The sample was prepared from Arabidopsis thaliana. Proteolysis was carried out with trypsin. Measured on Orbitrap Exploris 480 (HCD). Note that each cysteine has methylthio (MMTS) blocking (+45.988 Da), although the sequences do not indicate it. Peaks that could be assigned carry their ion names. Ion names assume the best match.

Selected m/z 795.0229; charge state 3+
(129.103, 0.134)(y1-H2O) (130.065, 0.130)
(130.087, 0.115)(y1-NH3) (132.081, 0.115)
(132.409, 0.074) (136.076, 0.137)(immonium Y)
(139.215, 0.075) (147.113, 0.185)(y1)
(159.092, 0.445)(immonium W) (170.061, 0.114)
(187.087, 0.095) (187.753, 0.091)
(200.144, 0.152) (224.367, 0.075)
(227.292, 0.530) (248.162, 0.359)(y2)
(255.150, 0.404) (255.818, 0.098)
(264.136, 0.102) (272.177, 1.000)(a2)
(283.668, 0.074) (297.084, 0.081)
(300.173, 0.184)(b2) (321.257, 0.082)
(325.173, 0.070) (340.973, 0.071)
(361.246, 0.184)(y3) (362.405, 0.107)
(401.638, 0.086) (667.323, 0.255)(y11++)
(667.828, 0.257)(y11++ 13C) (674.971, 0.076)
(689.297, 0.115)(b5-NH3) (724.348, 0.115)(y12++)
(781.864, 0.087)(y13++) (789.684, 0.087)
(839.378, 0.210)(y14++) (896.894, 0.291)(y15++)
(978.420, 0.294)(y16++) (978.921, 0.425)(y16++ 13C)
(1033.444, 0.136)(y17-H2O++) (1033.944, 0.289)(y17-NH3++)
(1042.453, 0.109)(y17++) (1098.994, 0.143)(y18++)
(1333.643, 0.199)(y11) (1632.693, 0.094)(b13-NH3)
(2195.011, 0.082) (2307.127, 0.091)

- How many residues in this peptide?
  It contains 19 residues.

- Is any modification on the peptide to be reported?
  Negative.

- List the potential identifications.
  1) WIQYDDDNPSMQREEDITK (very strong, 99%)

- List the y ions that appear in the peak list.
  y1, y2, y3, y11, y12, y13, y14, y15, y16, y17 and y18.

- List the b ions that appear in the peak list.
  b2.